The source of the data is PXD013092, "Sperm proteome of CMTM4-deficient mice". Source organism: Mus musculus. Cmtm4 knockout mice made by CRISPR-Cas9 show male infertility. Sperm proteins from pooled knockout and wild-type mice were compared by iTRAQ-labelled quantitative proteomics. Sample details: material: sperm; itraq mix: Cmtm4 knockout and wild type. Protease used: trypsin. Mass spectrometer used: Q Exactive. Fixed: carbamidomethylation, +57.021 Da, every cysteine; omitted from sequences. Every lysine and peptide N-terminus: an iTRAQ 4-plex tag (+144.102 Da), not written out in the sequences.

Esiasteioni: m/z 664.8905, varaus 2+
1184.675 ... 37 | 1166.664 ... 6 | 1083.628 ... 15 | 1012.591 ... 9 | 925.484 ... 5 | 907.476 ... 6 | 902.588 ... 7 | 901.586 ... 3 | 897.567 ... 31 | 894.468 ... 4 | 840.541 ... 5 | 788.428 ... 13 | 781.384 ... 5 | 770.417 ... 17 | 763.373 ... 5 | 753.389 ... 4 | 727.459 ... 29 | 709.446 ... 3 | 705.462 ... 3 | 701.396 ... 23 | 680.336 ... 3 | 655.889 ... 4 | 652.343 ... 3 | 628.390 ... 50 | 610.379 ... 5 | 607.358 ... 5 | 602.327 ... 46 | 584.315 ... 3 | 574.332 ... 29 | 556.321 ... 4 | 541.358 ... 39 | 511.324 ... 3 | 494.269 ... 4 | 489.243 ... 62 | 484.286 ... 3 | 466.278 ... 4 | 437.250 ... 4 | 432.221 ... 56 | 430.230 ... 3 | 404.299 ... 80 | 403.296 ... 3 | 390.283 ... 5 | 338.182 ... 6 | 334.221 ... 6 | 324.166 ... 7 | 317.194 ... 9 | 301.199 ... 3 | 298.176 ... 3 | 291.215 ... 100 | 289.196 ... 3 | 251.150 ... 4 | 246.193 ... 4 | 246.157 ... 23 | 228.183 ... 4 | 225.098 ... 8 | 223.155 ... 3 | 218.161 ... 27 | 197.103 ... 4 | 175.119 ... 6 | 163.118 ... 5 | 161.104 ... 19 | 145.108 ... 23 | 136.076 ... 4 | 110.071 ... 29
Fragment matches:
110.07: immonium H
145.11: intact tag
197.10: int. SH-CO
218.16: a1+
223.16: int. HL-CO
225.10: int. SH
246.16: b1+
251.15: int. HL
289.20: a2+
291.22: y1+
317.19: b2+
324.17: int. VSH
338.18: int. SHL
404.30: y2+
432.22: b3+
437.25: int. IVSH
489.24: b4+
541.36: y3+
574.33: a5+
584.32: b5-H2O+
602.33: b5+
610.38: y4-H2O+
628.39: y4+
655.89: precursor-H2O++
701.40: b6+
709.45: y5-H2O+
727.46: y5+
770.42: b7-H2O+
788.43: b7+
840.54: y6+
897.57: y7+
907.48: b8-H2O+
925.48: b8+
1012.59: y8+
1083.63: y9+
Potential peptides:
1. TADGIVSHLK (confidence 0.99)
PTMs: only the fixed ones
Molecular formula: C53[13C]6H101N15[15N]2O17
Mass error: -2.9 ppm
Explained intensity: 82%
Backbone bonds with an ion: 9 of 9
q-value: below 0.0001
Neutral mass: 1327.766 Da
Order not fixed by the main ion series: none